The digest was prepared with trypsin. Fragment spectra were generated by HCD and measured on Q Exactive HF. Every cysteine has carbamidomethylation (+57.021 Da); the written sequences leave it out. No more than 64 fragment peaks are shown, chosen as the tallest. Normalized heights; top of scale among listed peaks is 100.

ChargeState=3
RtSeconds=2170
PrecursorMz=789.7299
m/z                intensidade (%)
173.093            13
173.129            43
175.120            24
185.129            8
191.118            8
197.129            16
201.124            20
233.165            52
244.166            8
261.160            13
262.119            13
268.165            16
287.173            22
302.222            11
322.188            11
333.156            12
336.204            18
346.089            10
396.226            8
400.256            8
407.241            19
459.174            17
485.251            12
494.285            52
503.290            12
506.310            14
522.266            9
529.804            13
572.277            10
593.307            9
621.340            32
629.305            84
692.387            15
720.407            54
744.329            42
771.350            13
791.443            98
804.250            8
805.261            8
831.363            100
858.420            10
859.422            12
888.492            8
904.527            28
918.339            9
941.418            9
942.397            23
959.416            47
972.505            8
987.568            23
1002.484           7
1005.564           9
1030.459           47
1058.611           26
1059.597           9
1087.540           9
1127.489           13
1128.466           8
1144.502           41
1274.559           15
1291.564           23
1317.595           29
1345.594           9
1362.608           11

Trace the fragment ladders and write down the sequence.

The precursor ion (m/z 789.7299, charge 3+) has a neutral mass of 2366.168 Da.

Beginning at water plus a proton (19.018), read the y ions from the C-terminus:
y1 175.120: +156.102 = R
y2 322.188: +147.068 = F
y3 485.251: +163.063 = Y
y4 572.277: +87.026 = S
y5 629.305: +57.028 = G
y6 744.329: +115.024 = a gap consistent with D
y7 831.363: +87.034 = S
y8 959.416: +128.053 = Q
y9 1030.459: +71.043 = A
y10 1144.502: +114.043 = N
y11 1291.564: +147.062 = F
y12 1362.608: +71.044 = A
Subtract the last y ion from the whole peptide (MH+): 1004.57 = an open gap

With a proton (1.007) as the starting point, the b ladder from the N-terminus reads:
b ion 336.204: +335.197 = an open gap
b ion 407.241: +71.037 = A
b ion 506.310: +99.069 = V
b ion 621.340: +115.030 = D
b ion 720.407: +99.067 = V
b ion 791.443: +71.036 = A
b ion 904.527: +113.084 = L/I
b ion 1005.564: +101.037 = T

So far the sequence reads [335.197]AVDVALTAFNAQS[115.024]GSYFR, with masses in place of the unread parts. Mass does not tell L from I, so L stands for either.

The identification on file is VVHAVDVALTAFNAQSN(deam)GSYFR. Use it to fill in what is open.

335.197 = VVH (calculated 335.196)
115.024 = N(deam) (calculated 115.027)
Whole peptide: calculated 2366.166 Da, measured 2366.168.

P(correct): 0.99
Fragment assignments: 173.093 internal TA, 175.120 y1, 185.129 internal AL, 262.119 internal FN, 322.188 y2, 333.156 internal AFN, 336.204 b3, 396.226 b8++, 407.241 b4, 485.251 y3, 494.285 b10-H2O++, 503.290 b10++, 506.310 b5, 529.804 b11-H2O++, 572.277 y4, 621.340 b6, 629.305 y5, 720.407 b7, 744.329 y6, 791.443 b8, 831.363 y7, 904.527 b9, 941.418 y8-H2O, 942.397 y8-NH3, 959.416 y8, 987.568 b10-H2O, 1005.564 b10, 1030.459 y9, 1058.611 b11-H2O, 1127.489 y10-NH3, 1144.502 y10, 1274.559 y11-NH3, 1291.564 y11, 1345.594 y12-NH3, 1362.608 y12